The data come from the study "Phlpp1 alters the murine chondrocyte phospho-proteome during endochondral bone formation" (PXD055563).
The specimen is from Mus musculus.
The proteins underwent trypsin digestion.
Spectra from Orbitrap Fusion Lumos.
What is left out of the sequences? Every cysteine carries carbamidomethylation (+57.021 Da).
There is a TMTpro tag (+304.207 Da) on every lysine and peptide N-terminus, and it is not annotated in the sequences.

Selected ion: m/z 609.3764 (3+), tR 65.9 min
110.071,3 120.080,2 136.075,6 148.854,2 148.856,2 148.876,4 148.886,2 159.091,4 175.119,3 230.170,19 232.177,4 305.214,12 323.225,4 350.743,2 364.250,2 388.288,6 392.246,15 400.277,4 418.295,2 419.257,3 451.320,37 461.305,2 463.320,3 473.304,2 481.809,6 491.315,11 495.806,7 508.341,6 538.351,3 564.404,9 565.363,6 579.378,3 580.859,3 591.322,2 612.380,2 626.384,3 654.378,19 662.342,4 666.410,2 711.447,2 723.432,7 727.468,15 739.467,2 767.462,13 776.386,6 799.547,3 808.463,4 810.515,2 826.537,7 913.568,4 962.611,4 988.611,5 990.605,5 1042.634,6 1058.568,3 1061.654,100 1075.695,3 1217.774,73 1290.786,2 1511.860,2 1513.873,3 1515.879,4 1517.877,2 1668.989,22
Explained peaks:
* 451.320 = y1 +K
* 508.341 = y2 +G
* 579.378 = y3 +A
* 666.410 = y4 +S
* 723.432 = y5 +G
* 990.605 = b6
* 495.806 = b6(2+)
* 580.859 = b8(2+) +IG
* 491.315 = y2-NH3
* 612.380 = b3-NH3
* 711.447 = b4-NH3
* 810.515 = b5-NH3
* 962.611 = a6
* 136.075 = immonium Y
* 305.214 = whole tag
Call: RPAVVYIGSAGK [secure]
Formula: C71[13C]14H142N18[15N]4O21
Error: +0.1 ppm
Share of listed intensity explained: 21%
Source protein: Probable ATP-dependent RNA helicase DDX23 (Ddx23, D3Z0M9)
Residues: 622-633
Precursor neutral mass: 1825.107 Da